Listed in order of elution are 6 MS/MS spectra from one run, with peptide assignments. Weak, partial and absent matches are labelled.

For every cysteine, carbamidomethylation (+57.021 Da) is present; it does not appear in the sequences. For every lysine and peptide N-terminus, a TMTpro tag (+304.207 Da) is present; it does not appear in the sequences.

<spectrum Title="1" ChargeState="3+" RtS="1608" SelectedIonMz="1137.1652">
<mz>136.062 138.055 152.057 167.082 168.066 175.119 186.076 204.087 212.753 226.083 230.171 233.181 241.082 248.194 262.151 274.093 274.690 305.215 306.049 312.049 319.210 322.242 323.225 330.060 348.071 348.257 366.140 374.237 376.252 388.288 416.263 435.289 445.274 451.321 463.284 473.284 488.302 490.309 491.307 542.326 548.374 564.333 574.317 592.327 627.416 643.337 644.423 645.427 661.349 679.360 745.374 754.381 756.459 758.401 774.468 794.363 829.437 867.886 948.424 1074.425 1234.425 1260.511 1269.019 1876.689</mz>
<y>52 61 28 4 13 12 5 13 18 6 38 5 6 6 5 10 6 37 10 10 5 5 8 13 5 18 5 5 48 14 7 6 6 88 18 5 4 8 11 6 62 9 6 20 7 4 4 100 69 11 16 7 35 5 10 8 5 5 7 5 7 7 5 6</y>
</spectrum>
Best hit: ASES(ph)PAGGGSSECRDGEEEENDEPPK selected as M+1 (confidence 85%); ASESPAGGGS(ph)SECRDGEEEENDEPPK selected as M+1 (confidence 5%)
The peaks do not settle the modification site.
Backbone bonds with an ion: 8 of 25; Stretches of unproven order: S4-E18, E19-D22
Peak labels, taking the likeliest candidate:
274.690 y2^2+
305.215 tag ion
348.257 a1
376.252 b1
435.289 a2
445.274 b2-H2O
451.321 y1
463.284 b2
548.374 y2
564.333 a3
574.317 b3-H2O
592.327 b3
627.416 y3-H2O
645.427 y3
661.349 b4-H3PO4
756.459 y4-H2O
758.401 b5-H3PO4
774.468 y4
829.437 b6-H3PO4
867.886 b15-H3PO4^2+
1074.425 b18^2+
1269.019 b22-H3PO4^2+

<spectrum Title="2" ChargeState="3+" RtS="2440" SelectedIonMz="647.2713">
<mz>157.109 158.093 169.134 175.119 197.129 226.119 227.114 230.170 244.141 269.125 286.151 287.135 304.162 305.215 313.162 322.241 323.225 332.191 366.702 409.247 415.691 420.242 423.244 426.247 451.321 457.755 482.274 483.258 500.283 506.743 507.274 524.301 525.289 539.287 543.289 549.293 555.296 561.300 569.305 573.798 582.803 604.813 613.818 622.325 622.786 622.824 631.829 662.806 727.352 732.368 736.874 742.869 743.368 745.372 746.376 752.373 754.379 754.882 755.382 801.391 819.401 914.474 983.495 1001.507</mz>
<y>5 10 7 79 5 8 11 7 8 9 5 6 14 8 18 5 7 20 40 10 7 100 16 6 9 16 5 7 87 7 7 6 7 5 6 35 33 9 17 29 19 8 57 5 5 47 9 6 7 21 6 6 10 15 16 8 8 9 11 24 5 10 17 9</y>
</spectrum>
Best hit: DSRS(ph)LS(ph)YS(ph)PVER (confidence 98%)
Backbone bonds with an ion: 7 of 11; Stretches of unproven order: L5-S8, P9-V10
Peak labels:
157.109 y1-H2O
158.093 y1-NH3
169.134 int(PV-CO)
175.119 y1
197.129 int(PV)
244.141 int(SR)
286.151 y2-H2O
287.135 y2-NH3
304.162 y2
305.215 tag ion
332.191 b3^2+
366.702 b4-H3PO4^2+
415.691 b4^2+
420.242 b1
423.244 b5-H3PO4^2+
482.274 y4-H2O
483.258 y4-NH3
500.283 y4
506.743 b6-H3PO4^2+
507.274 b2
569.305 y5-H3PO4
732.368 y6-H3PO4

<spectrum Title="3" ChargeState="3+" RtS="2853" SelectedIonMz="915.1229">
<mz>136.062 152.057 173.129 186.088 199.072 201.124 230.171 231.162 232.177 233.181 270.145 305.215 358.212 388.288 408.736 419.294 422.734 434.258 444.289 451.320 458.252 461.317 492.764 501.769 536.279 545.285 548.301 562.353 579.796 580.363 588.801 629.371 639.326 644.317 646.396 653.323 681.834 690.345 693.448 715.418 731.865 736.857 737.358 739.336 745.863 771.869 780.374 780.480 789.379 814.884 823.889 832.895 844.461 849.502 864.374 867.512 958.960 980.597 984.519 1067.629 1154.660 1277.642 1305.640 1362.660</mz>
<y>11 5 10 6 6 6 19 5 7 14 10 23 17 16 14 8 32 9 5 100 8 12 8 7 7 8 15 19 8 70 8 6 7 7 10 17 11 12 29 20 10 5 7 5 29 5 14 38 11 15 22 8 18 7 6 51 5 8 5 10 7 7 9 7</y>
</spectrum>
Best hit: RANS(ph)EASSSEGQSSLSSLEK selected as M+1 (confidence 99%)
Backbone bonds with an ion: 10 of 19; Stretches of unproven order: A2-N3, S4-Q12
Peak labels:
173.129 int(SL-CO)
186.088 int(AN)
201.124 int(SL)
231.162 b1^2+
305.215 tag ion
358.212 b4-H3PO4^2+
422.734 b5-H3PO4^2+
434.258 y5^2+
451.320 y1
458.252 b6-H3PO4^2+
461.317 b1
501.769 b7-H3PO4^2+
545.285 b8-H3PO4^2+
562.353 y2-H2O
580.363 y2
588.801 b9-H3PO4^2+
629.371 b3-NH3
646.396 b3
653.323 b10-H3PO4^2+
681.834 b11-H3PO4^2+
693.448 y3
715.418 b4-H3PO4
745.863 b12-H3PO4^2+
780.480 y4
789.379 b13-H3PO4^2+
832.895 b14-H3PO4^2+
844.461 b5-H3PO4
849.502 y5-H2O
867.512 y5
980.597 y6
1067.629 y7
1154.660 y8
1305.640 b10-H3PO4
1362.660 b11-H3PO4

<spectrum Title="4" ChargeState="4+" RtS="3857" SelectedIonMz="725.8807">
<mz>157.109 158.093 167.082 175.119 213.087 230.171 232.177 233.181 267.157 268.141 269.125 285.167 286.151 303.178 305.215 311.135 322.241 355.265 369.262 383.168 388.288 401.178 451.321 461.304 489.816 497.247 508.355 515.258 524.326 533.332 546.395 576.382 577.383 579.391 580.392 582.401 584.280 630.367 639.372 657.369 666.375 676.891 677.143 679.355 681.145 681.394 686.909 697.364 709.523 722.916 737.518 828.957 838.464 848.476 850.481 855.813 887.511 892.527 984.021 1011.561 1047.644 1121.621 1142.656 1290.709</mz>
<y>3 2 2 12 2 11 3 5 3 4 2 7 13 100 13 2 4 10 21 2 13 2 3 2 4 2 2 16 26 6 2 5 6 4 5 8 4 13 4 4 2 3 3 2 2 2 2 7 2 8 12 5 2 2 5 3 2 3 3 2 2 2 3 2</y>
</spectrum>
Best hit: KPSSS(ph)PDLWKVS(ph)PDQR selected as M+1 (confidence 55%); KPSS(ph)SPDLWKVS(ph)PDQR selected as M+1 (confidence 15%)
The peaks do not settle the modification site.
Peak labels, taking the likeliest candidate:
157.109 y1-H2O
158.093 y1-NH3
175.119 y1
213.087 int(PD)
285.167 y2-H2O
286.151 y2-NH3
303.178 y2
305.215 tag ion
369.262 b1^2+
401.178 y3-NH3
461.304 b3^2+
497.247 y4-H2O
515.258 y4
584.280 y5-H3PO4
709.523 a1
737.518 b1

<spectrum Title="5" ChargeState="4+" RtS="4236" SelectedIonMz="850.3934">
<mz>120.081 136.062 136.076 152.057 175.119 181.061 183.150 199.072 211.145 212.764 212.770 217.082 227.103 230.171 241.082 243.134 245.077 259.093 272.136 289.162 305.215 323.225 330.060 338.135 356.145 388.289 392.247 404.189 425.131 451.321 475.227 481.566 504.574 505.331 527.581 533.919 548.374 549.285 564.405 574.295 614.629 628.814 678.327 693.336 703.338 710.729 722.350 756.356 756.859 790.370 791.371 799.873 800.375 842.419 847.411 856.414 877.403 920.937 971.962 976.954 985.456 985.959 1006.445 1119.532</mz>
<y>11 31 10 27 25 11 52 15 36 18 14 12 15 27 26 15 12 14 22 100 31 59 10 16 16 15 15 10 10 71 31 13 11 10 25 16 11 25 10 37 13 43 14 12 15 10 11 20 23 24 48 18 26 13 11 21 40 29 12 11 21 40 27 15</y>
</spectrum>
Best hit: EDEIRGHDEGS(ph)SLEEPLIESSEVADNR selected as M+2 (confidence 85%); EDEIRGHDEGSS(ph)LEEPLIESSEVADNR selected as M+2 (confidence 15%)
The peaks do not settle the modification site.
Backbone bonds with an ion: 15 of 26; Stretches of unproven order: E1-D2, I4-D8, S11-L17
Peak labels, taking the likeliest candidate:
175.119 y1
272.136 y2-NH3
289.162 y2
305.215 tag ion
338.135 int(EEP-H2O)
356.145 int(EEP)
404.189 y3
475.227 y4
481.566 b10^3+
549.285 b2
574.295 y5
628.814 b8^2+
678.327 b3
693.336 b9^2+
703.338 y6
756.356 b11-H3PO4^2+
756.859 b11-H3PO4^2+ M+1
790.370 y7
791.371 y7 M+1
799.873 b12-H3PO4^2+
800.375 b12-H3PO4^2+ M+1
856.414 b13-H3PO4^2+
877.403 y8
920.937 b14-H3PO4^2+
985.456 b15-H3PO4^2+
985.959 b15-H3PO4^2+ M+1
1006.445 y9
1119.532 y10

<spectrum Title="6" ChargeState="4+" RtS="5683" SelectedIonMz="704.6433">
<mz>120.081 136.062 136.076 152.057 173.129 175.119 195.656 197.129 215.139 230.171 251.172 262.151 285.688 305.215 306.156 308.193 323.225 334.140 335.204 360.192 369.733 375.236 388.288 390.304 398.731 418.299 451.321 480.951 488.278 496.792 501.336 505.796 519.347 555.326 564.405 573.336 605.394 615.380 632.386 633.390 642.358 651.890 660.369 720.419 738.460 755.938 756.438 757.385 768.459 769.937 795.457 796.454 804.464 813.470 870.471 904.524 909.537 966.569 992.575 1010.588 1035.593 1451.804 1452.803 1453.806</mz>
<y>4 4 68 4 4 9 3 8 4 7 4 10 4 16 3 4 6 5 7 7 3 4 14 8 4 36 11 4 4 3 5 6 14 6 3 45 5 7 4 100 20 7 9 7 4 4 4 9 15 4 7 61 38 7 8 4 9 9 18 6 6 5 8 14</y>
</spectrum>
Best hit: ITNYLTVPAHKLDS(ph)PTLSR selected as M+1 (confidence 99%)
Backbone bonds with an ion: 10 of 18; Stretches of unproven order: V7-S14, P15-T16
Peak labels:
136.076 Imm-Y
175.119 y1
197.129 int(VP)
215.139 int(LT)
262.151 y2
305.215 tag ion
306.156 int(PAH)
375.236 y3
390.304 a1
418.299 b1
501.336 b2-H2O
519.347 b2
555.326 y5-H2O
573.336 y5
605.394 a3
615.380 b3-H2O
633.390 b3
642.358 y6-H3PO4
651.890 y9-H3PO4^2+
720.419 y10-H3PO4^2+
738.460 int(PAHK)
755.938 y11-H3PO4^2+
756.438 y11-H3PO4^2+ M+1
757.385 y7-H3PO4
768.459 a4
796.454 b4
804.464 y12-H3PO4^2+
870.471 y8-H3PO4
904.524 y14-H3PO4^2+
909.537 b5
966.569 int(PAHKLD)
992.575 b6-H2O
1010.588 b6

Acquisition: Species: Mus musculus. Recorded for this sample: run type: fraction series; material: leukemia cells from xenograft; health: CRLF2-rearranged Ph-like B-cell acute lymphoblastic leukemia; treatment: ruxolitinib in vivo; extract: TiO2 phosphopeptide enrichment; mixed channels: ruxolitinib 0, 3, 7, 28, 56 days in two xenograft models; fraction: 4. The digestion used trypsin. Tandem mass spectra were obtained on Q Exactive HF by means of HCD fragmentation.